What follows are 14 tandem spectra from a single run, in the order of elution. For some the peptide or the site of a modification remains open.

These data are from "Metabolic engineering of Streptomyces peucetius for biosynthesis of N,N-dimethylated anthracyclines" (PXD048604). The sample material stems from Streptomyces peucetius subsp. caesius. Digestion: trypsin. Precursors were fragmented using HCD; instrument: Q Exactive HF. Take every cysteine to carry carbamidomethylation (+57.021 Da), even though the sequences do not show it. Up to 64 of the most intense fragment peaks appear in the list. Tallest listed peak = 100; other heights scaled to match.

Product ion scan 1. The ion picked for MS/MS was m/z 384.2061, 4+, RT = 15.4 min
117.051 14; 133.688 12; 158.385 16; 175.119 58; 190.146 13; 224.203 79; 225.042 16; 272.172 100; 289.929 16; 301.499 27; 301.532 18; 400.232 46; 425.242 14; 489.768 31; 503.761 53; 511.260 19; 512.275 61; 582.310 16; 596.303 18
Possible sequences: no peptide assigned

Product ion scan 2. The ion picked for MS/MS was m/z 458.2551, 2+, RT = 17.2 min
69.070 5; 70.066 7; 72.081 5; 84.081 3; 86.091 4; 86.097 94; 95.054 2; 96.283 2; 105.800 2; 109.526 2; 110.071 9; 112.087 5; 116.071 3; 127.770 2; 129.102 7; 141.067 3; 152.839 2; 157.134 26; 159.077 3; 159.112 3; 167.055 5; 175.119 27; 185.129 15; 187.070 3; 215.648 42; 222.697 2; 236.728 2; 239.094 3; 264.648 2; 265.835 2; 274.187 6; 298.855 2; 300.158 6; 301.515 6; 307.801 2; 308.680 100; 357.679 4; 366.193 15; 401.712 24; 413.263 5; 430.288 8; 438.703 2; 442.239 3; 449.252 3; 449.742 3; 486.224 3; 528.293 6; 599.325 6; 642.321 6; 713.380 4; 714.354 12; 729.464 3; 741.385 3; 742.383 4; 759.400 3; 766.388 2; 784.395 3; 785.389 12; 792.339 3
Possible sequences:
* IADADRVR (0.90)
Ion assignments: 72.081: imm. V, 86.097: imm. L/I, 112.087: imm. R-NH3, 157.134: a2, 159.077: int. AD-CO, 175.119: y1, 185.129: b2, 187.070: int. AD, 264.648: y4-NH3 2+, 274.187: y2, 300.158: b3, 308.680: y5 2+, 357.679: y6-NH3 2+, 366.193: y6 2+, 401.712: y7 2+, 413.263: y3-NH3, 430.288: y3, 442.239: int. ADRV, 449.252: precursor-H2O 2+, 449.742: precursor-NH3 2+, 486.224: b5, 528.293: y4-NH3, 599.325: y5-NH3, 642.321: b6, 714.354: y6-NH3, 741.385: b7, 785.389: y7-NH3

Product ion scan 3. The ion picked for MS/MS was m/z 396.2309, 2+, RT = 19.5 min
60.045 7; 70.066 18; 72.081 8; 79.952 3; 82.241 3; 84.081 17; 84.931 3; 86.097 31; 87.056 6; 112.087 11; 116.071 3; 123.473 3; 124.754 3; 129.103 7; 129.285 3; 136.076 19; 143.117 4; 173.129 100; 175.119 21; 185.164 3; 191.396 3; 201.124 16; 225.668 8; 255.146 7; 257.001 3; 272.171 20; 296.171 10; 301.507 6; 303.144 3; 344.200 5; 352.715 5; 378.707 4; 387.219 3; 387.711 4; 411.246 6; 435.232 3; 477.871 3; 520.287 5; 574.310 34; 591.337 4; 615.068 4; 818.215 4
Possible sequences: no reliable match

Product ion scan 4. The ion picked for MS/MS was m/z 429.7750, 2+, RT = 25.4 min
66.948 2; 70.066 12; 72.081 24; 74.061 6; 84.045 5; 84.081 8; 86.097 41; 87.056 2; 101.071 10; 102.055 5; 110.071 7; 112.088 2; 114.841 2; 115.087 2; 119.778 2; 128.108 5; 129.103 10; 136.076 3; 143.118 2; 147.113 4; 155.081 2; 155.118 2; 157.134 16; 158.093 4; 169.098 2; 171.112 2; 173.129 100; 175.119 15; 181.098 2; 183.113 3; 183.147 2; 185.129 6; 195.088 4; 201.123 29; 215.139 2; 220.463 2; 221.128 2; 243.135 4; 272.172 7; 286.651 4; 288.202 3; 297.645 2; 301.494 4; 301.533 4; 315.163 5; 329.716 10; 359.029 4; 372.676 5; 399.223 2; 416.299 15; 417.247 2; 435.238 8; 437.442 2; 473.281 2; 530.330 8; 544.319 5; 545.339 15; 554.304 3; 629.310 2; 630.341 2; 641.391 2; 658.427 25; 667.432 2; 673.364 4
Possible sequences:
* TVIELRK (0.40)
Ion assignments: 72.081: imm. V, 74.061: a1, 84.045: imm. E-H2O, 84.081: imm. K-NH3, 86.097: imm. L/I, 102.055: imm. E, 112.088: imm. R-NH3, 129.103: y1-H2O, 147.113: y1, 173.129: a2, 183.113: b2-H2O, 201.123: b2, 215.139: int. IE-CO, 243.135: int. IE, 329.716: y5 2+, 416.299: y3, 545.339: y4, 641.391: y5-NH3, 658.427: y5

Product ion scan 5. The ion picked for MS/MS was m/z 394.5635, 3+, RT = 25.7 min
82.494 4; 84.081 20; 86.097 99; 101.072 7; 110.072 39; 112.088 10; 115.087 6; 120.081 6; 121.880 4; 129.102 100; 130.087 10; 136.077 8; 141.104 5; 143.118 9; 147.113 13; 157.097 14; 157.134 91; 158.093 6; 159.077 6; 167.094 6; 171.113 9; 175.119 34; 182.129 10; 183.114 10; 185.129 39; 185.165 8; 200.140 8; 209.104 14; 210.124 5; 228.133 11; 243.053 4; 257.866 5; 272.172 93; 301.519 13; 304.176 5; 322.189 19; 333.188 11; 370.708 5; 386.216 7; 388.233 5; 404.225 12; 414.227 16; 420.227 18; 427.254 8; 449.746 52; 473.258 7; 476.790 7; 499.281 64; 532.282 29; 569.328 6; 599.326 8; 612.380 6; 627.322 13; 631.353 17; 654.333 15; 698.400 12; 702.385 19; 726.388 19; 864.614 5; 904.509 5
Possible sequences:
* ALVAGVGGREPR (0.80)
Ion assignments: 86.097: imm. L/I, 112.088: imm. R-NH3, 129.102: int. GV-CO, 143.118: int. VA-CO, 157.097: int. GV, 157.134: a2, 158.093: y1-NH3, 171.113: int. VA, 175.119: y1, 185.129: b2, 228.133: int. VAG, 272.172: y2, 333.188: y10 3+, 414.227: y8 2+, 449.746: y9 2+, 499.281: y10 2+, 654.333: y6-NH3

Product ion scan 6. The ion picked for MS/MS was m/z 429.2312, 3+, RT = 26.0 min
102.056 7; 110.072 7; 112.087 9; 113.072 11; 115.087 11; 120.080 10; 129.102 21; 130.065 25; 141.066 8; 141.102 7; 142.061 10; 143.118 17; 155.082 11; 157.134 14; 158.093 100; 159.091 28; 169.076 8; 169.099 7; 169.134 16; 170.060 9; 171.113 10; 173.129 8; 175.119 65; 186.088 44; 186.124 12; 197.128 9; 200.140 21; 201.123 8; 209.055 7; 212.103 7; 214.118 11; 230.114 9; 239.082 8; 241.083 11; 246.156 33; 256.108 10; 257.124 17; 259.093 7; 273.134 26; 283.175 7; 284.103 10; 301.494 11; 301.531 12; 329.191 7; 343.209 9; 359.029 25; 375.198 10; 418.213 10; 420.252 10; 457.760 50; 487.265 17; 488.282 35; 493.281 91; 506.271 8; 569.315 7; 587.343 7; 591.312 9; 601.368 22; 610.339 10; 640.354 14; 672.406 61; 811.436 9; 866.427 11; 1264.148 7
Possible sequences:
* NWAGTVASRPAR (0.95)
Ion assignments: 112.087: imm. R-NH3, 158.093: y1-NH3, 159.091: imm. W, 175.119: y1, 212.103: int. AGT-H2O, 230.114: int. AGT, 246.156: y2, 273.134: a2, 284.103: b2-NH3, 329.191: y6 2+, 343.209: y3, 457.760: y9 2+, 493.281: y10 2+, 569.315: y5-NH3, 640.354: y6-NH3

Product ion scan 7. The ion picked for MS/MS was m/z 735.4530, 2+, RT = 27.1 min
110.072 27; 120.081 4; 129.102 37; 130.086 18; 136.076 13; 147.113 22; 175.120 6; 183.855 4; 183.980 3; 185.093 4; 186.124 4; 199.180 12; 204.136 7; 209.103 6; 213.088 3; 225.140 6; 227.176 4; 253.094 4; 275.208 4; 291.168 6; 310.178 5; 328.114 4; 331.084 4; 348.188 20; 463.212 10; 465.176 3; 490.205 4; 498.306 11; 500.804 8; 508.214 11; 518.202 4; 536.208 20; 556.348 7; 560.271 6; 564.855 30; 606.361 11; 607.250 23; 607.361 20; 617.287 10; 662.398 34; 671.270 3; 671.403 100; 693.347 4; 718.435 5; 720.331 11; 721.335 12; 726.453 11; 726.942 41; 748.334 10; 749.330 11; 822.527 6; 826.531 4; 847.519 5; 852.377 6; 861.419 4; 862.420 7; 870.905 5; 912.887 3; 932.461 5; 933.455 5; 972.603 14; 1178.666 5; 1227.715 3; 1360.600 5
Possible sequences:
* LIDRPLRPSFKK (0.95)
Ion assignments: 120.081: imm. F, 129.102: y1-H2O, 130.086: y1-NH3, 147.113: y1, 199.180: a2, 227.176: b2, 275.208: y2, 498.306: b4, 556.348: y9-NH3 2+, 564.855: y9 2+, 606.361: y5, 662.398: b11 2+, 726.453: precursor-H2O 2+, 726.942: precursor-NH3 2+, 847.519: b7-NH3, 972.603: y8, 1178.666: b10-NH3

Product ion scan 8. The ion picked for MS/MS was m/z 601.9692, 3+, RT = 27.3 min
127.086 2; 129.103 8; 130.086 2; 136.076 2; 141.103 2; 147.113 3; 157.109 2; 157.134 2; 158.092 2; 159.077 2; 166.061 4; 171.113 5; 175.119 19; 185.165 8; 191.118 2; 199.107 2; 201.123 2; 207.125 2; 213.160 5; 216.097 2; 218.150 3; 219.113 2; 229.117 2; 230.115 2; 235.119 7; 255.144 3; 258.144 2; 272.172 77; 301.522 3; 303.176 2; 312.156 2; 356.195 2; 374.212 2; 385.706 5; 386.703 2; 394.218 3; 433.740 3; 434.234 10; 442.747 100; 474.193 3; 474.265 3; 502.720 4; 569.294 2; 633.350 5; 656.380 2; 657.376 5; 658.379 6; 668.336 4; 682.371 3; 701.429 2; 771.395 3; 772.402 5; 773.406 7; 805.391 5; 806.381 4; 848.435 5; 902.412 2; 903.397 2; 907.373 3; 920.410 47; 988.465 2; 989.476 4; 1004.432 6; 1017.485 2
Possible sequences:
* FAIDRSDDPHYRGVR (0.85)
Ion assignments: 136.076: imm. Y, 157.109: y1-H2O, 158.092: y1-NH3, 175.119: y1, 191.118: a2, 201.123: int. ID-CO, 207.125: int. PH-CO, 219.113: b2, 229.117: int. ID, 235.119: int. PH, 385.706: y6-NH3 2+, 394.218: y6 2+, 434.234: y7-NH3 2+, 442.747: y7 2+, 474.193: int. DRSD, 633.350: y5-NH3, 805.391: b7, 806.381: b14-H2O 2+, 920.410: b8

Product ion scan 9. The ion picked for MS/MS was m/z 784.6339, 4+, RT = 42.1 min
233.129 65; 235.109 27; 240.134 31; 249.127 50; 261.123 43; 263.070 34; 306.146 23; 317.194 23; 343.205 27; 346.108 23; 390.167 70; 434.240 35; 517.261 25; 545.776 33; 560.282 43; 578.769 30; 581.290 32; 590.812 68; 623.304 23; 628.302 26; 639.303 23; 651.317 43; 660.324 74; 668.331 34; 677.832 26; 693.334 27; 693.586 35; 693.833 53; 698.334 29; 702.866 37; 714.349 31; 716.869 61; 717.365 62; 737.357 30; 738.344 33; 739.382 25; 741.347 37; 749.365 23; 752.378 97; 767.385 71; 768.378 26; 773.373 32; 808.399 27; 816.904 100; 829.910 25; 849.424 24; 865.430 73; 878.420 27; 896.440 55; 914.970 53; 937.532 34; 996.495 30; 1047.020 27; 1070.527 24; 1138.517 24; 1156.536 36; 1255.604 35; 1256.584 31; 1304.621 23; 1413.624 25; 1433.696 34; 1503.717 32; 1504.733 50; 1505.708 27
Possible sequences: none found

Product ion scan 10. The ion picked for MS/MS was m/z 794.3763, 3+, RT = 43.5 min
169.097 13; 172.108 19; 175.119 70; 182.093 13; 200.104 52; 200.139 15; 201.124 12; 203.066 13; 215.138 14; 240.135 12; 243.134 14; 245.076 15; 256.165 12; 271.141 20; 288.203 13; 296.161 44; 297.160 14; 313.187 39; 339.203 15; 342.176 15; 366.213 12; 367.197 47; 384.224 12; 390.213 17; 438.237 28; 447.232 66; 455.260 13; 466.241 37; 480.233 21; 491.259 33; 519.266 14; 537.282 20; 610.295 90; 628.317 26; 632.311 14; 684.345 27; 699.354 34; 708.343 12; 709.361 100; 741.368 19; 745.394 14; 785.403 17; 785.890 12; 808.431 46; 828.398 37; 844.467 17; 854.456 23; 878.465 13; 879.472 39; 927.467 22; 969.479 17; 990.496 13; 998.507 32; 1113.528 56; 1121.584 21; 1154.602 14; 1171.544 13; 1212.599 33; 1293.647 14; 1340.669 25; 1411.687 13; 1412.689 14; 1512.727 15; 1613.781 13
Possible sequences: no reliable match

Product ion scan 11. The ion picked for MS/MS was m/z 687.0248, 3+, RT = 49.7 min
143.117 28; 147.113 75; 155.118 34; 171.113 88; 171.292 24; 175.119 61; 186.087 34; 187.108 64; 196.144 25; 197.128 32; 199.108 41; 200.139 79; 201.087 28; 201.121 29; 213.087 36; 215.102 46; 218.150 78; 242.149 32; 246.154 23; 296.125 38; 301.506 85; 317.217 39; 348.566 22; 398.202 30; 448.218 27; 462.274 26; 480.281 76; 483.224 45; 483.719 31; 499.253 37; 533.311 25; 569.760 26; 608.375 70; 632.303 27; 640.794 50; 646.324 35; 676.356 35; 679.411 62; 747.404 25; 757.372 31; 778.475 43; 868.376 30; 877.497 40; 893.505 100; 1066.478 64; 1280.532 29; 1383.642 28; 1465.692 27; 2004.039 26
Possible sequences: unassigned

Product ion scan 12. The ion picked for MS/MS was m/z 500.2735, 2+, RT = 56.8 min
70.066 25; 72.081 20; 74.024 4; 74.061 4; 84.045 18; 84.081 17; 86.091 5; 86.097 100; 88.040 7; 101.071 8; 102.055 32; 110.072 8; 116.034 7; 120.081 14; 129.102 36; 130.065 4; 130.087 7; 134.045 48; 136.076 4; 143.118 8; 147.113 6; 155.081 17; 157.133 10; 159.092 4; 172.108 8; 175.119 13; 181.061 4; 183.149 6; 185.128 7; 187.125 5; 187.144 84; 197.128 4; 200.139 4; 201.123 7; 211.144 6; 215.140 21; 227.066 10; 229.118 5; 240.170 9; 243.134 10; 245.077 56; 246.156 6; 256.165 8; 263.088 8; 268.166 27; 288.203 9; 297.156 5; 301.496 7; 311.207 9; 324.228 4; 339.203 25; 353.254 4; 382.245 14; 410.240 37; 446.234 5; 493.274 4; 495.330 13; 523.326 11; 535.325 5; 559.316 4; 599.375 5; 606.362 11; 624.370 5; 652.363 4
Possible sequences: unassigned

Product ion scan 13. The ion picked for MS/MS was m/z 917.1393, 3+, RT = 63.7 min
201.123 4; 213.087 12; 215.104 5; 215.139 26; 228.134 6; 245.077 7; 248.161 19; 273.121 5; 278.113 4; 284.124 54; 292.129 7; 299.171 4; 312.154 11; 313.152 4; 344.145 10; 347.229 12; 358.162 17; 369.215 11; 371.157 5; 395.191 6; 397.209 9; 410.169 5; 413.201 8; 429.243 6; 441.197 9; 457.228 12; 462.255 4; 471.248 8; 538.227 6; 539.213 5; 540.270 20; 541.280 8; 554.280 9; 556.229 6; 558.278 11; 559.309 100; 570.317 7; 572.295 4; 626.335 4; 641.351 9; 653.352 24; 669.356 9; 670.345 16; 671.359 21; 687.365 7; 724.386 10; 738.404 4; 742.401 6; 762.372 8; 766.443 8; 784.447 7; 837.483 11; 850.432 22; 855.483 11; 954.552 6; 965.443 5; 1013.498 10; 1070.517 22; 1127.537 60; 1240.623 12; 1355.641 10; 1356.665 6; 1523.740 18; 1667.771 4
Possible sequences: none found

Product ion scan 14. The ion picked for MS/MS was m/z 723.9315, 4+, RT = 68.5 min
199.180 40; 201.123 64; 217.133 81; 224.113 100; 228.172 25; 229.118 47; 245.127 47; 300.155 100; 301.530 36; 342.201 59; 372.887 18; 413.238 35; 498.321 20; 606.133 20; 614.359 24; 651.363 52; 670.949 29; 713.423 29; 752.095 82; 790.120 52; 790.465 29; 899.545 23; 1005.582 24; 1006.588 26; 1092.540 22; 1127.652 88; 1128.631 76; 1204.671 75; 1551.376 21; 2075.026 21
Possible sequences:
* LADILIPFLVTRQLICGAGKVLQTPR (0.30)
* LADILIPFLVTRQLLCGAGKVLQTPR (0.30)
The sequence fits with Ile and with Leu.
Ion assignments (top candidate): 300.155: b3, 342.201: int. DIL, 413.238: b4, 614.359: y5, 713.423: y6, 752.095: y20 3+, 1005.582: y18 2+, 1127.652: y20 2+